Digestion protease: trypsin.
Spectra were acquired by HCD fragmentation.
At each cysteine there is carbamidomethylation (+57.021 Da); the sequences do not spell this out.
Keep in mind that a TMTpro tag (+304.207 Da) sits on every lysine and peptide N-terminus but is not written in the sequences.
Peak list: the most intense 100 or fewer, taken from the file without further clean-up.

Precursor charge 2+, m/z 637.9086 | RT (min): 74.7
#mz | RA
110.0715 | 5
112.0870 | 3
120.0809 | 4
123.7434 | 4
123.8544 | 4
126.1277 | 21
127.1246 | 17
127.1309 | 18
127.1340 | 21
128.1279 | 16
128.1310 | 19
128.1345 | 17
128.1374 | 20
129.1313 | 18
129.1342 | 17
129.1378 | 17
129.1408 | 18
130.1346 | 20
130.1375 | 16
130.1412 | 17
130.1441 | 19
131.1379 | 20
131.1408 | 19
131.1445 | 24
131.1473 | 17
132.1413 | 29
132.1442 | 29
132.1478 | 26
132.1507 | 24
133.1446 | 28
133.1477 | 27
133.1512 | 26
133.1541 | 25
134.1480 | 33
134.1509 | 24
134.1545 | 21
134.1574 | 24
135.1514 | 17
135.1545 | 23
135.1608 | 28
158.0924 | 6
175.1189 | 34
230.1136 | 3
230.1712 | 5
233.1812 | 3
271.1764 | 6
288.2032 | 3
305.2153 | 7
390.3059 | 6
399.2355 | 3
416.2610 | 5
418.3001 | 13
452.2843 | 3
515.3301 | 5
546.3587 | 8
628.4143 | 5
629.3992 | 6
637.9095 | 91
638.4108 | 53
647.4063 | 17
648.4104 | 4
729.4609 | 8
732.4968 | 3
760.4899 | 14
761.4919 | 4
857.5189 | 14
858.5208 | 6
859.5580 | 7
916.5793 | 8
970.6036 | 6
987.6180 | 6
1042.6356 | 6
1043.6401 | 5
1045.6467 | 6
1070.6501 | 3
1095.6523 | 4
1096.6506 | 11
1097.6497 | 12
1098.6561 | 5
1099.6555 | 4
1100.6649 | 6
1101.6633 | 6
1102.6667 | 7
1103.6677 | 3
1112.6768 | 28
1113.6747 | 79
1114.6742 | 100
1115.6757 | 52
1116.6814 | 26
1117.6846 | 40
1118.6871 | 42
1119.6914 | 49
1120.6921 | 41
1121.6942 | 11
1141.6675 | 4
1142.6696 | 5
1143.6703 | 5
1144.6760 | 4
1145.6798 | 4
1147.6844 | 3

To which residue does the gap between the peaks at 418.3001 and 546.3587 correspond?
For a gap of 128.0586, the match is glutamine (Q), with residue mass 128.0586.

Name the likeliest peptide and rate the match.
LQTLVGALR (prob. 0.99)

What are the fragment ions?
637.9095 (p²⁺), 638.4108 (p²⁺ isotope), 175.1189 (y1), 134.1480 (reporter ion), 132.1442 (reporter ion), 132.1413 (reporter ion), 133.1446 (reporter ion), 135.1608 (reporter ion), 133.1477 (reporter ion), 132.1478 (reporter ion), 133.1512 (reporter ion), 133.1541 (reporter ion), 134.1509 (reporter ion), 132.1507 (reporter ion), 131.1445 (reporter ion), 134.1574 (reporter ion), 135.1545 (reporter ion), 126.1277 (reporter ion), 127.1340 (reporter ion), 134.1545 (reporter ion), 130.1346 (reporter ion), 131.1379 (reporter ion), 128.1374 (reporter ion), 128.1310 (reporter ion), 131.1408 (reporter ion), 130.1441 (reporter ion), 129.1313 (reporter ion), 127.1309 (reporter ion), 129.1408 (reporter ion), 131.1473 (reporter ion), 130.1412 (reporter ion), 127.1246 (reporter ion), 128.1345 (reporter ion), 129.1378 (reporter ion), 129.1342 (reporter ion), 135.1514 (reporter ion), 647.4063 (b3), 128.1279 (reporter ion), 130.1375 (reporter ion), 760.4899 (b4), 857.5189 (y8), 418.3001 (b1), 729.4609 (y7), 916.5793 (b6), 546.3587 (b2), 305.2153 (whole tag), 859.5580 (b5), 271.1764 (y2-NH3), 629.3992 (p-NH3²⁺), 858.5208 (y8 isotope), 987.6180 (b7), 390.3059 (a1), 158.0924 (y1-NH3), 416.2610 (y4), 628.4143 (y6), 515.3301 (y5), 761.4919 (b4 isotope), 648.4104 (b3 isotope), 399.2355 (y4-NH3), 112.0870 (R-NH3 immonium), 288.2032 (y2), 732.4968 (a4)

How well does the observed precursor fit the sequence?
Calc. m/z 637.9094, error -1.3 ppm.

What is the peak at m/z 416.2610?
m/z 416.2610: y4, the last 4 residues (GALR), charge 1+.

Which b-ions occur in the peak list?
b1, b2, b3, b4, b5, b6 and b7.